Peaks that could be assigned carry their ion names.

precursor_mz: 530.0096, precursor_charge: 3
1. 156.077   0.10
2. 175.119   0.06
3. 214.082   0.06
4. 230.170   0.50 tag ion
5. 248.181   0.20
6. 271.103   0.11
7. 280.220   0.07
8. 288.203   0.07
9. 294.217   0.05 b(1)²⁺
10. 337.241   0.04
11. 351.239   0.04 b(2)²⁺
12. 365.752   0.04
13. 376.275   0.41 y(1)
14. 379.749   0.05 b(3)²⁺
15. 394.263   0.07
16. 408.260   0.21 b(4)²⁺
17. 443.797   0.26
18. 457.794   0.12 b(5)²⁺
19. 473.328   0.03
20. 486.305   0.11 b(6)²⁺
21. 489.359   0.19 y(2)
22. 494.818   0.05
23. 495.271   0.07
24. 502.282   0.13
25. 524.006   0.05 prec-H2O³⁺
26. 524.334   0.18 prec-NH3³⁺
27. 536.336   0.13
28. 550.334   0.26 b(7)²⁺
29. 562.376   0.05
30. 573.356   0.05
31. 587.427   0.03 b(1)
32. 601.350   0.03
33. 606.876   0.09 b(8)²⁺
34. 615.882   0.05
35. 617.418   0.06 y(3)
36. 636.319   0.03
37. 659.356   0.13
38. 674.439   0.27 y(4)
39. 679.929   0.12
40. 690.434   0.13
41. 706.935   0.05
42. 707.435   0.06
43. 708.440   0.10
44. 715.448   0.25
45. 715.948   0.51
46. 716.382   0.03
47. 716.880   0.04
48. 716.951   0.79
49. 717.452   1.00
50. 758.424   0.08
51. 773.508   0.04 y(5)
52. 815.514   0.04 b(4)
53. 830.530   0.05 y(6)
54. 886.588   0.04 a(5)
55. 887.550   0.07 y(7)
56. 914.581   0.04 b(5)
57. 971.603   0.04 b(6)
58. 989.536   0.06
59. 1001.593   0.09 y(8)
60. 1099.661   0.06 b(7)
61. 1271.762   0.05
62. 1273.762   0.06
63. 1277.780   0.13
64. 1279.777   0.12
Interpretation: (tmt)-K(tmt)NGGVGQLK(tmt)
P(correct): 99%
Competing matches: nothing close
PTMs: a TMT 6/10/11-plex tag on the N-terminus, a TMT 6/10/11-plex tag on K1 and a TMT 6/10/11-plex tag on K9; Formula: C62[13C]12H129N16[15N]3O18; Precursor mass error: -0.4 ppm; Explained intensity: 36%; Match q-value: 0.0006; Protein match: Thioredoxin-dependent peroxide reductase, mitochondrial (Prx3, Q9VEJ0); Protein positions: 126-134; Neutral mass: 1587.007 Da; Residues whose order the peaks leave open: none

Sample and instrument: Sample species: Drosophila melanogaster. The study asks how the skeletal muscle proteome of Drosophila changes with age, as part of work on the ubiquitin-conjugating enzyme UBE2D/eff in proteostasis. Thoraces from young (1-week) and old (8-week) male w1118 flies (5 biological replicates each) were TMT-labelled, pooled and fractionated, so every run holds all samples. Sample details: run type: fraction series; strain: w1118; material: thorax (skeletal muscle), male; mixed conditions: age 1 week and 8 weeks; fraction: 7. Cleaved with trypsin. The mass spectrometer used was Orbitrap Fusion, with HCD as the fragmentation method.